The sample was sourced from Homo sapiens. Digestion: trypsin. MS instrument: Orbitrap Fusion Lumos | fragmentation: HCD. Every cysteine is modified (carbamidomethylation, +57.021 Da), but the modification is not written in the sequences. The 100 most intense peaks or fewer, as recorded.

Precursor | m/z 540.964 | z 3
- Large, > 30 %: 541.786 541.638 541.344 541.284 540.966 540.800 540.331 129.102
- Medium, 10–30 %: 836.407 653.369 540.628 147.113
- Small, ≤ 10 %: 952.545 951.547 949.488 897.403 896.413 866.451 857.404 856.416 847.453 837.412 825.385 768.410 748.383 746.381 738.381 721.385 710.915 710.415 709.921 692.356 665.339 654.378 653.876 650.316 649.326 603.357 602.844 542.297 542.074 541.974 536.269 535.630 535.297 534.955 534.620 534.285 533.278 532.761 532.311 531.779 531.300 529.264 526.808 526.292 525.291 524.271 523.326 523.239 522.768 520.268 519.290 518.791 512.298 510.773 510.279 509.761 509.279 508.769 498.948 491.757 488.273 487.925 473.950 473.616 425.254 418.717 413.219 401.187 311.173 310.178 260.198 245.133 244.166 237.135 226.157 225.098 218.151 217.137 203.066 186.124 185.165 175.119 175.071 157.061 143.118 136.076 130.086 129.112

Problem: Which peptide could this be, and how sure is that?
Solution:
1) SDLTTKKVVDNTTAK (confident)

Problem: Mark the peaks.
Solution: y1 147.113, y2 218.151, y6 649.326, y7 748.383, y8 847.453, y9 2+ 488.273, y11 2+ 602.844, y12 2+ 653.369, y13 2+ 709.921, b2 203.066, y1-H2O 129.102, y1-NH3 130.086, a2 175.071, precursor-H2O 3+ 534.955, precursor-NH3 3+ 535.297, precursor 3+ 540.966, precursor-NH3 3+ isotope 535.630, y12 2+ isotope 653.876, y12 2+ 2nd isotope 654.378

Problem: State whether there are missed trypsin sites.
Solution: 2 left uncut: after K6 and K7.

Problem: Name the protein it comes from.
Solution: Ras-related protein Rab-1B (RAB1B, Q9H0U4), residues 123 to 137 (other genes whose proteins hold it: 1).

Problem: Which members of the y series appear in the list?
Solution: y1, y2, y6, y7, y8, y9, y11, y12 and y13.